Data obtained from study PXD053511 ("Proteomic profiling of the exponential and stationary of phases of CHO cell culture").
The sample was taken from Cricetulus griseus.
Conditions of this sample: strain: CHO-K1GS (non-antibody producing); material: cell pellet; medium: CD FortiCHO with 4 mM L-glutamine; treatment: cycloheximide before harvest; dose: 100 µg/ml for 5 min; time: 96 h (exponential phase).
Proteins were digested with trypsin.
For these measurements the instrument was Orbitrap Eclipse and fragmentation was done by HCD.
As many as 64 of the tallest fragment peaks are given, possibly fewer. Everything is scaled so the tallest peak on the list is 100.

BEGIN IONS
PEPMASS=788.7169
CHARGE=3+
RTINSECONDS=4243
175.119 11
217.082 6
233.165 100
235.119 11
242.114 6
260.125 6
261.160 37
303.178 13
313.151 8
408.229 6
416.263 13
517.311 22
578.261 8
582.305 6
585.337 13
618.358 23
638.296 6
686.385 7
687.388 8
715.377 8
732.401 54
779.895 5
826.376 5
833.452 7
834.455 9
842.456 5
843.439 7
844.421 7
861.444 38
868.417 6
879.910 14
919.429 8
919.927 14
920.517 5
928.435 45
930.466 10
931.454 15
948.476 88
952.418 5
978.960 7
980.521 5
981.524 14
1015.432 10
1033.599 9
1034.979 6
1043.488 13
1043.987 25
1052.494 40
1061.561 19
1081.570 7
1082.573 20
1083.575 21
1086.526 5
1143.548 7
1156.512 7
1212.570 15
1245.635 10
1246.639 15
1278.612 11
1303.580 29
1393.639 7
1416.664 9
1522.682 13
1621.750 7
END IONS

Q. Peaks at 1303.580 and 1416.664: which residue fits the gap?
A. Observed difference: 113.084. Matching residue: leucine or isoleucine (L/I). Residue mass: 113.084.

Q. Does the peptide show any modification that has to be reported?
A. Yes. What should be reported: carbamidomethylation on C11.

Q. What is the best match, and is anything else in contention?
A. FIFTPHVEDGC(+57.02)LSENTTLQR, near certain, 99%

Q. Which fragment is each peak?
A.
175.12	y1
217.08	internal SE
233.17	a2
235.12	internal PH
261.16	b2
303.18	y2
408.23	b3
416.26	y3
517.31	y4
578.26	internal PHVED
618.36	y5
715.38	y6-NH3
732.40	y6
842.46	b7
843.44	y7-H2O
844.42	y7-NH3
861.44	y7
879.91	y15++
919.43	y16-H2O++
919.93	y16-NH3++
928.44	y16++
930.47	y8-H2O
931.45	y8-NH3
948.48	y8
978.96	y17++
1043.49	y18-H2O++
1043.99	y18-NH3++
1052.49	y18++
1061.56	y9
1086.53	b9
1143.55	b10
1278.61	y11
1303.58	b11
1393.64	y12
1416.66	b12
1522.68	y13
1621.75	y14

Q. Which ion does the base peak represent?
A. The ion at m/z 233.165 is a2, corresponding to the first 2 residues (FI), charge 1+, minus CO.